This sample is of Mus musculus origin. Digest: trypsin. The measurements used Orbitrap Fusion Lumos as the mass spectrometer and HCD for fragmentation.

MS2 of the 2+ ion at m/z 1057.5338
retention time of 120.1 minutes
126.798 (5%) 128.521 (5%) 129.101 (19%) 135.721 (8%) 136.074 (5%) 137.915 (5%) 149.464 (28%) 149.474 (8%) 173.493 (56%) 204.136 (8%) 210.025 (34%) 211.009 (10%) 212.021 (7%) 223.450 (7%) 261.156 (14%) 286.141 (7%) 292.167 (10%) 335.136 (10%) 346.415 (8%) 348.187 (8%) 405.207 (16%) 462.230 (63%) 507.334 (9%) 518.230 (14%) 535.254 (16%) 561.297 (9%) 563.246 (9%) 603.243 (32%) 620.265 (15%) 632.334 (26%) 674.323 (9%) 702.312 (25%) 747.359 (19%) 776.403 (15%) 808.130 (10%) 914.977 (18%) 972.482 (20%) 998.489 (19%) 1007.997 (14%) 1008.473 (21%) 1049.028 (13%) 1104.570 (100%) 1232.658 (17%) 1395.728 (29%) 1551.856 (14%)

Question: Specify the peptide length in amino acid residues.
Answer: The peptide has 21 residues.

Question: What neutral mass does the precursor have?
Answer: Multiplying (m/z − 1.00728) by 2 gives a neutral mass of 2113.053 Da.

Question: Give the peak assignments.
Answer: 129.101 y1-H2O, 136.074 Y immonium, 204.136 y2, 261.156 y3, 286.141 b3, 292.167 internal-YK, 335.136 internal-NYG, 348.187 y4, 405.207 y5, 462.230 y6, 535.254 a5, 561.297 y7, 563.246 b5, 603.243 b6-NH3, 620.265 b6, 632.334 y8, 702.312 b7-NH3, 747.359 y9, 776.403 y16^2, 914.977 y18^2, 972.482 y19^2, 1007.997 y20^2, 1049.028 precursor-NH3^2, 1104.570 y12, 1232.658 y13, 1395.728 y14

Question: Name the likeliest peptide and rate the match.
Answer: VADNYGVYKPLFDAVGGSGGK
Estimated confidence: 0.99
Other candidates: none close

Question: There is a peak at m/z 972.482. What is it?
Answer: That's y19^2 at m/z 972.482, in other words the last 19 residues (DNYGVYKPLFDAVGGSGGK), charge 2+.

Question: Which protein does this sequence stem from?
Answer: V-type proton ATPase subunit d 2 (Atp6v0d2, Q80SY3), residues 267 to 287.

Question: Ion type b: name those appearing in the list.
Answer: b3, b5 and b6.